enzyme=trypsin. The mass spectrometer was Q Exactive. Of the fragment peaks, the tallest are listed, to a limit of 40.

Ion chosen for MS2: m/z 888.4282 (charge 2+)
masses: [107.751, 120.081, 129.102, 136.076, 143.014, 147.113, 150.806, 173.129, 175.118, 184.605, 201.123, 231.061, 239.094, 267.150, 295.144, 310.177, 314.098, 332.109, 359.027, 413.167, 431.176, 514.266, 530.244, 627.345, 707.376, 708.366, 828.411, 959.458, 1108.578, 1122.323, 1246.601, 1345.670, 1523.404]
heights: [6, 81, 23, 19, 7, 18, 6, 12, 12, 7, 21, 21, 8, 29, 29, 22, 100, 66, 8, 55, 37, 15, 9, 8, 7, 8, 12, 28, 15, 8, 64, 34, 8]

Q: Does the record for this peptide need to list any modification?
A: None to report.

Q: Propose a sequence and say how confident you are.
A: DDTVVSTVMSNLGFYK [almost certain, 99%]

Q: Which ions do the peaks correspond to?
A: 314.10 [b3-H2O], 120.08 [imm. F], 332.11 [b3], 1246.60 [y11], 413.17 [b4-H2O], 431.18 [b4], 1345.67 [y12], 959.46 [y8], 129.10 [y1-H2O], 310.18 [y2], 201.12 [int. TV], 231.06 [b2], 136.08 [imm. Y], 147.11 [y1], 514.27 [y4], 173.13 [int. TV-CO], 828.41 [y7], 530.24 [b5], 627.35 [y5]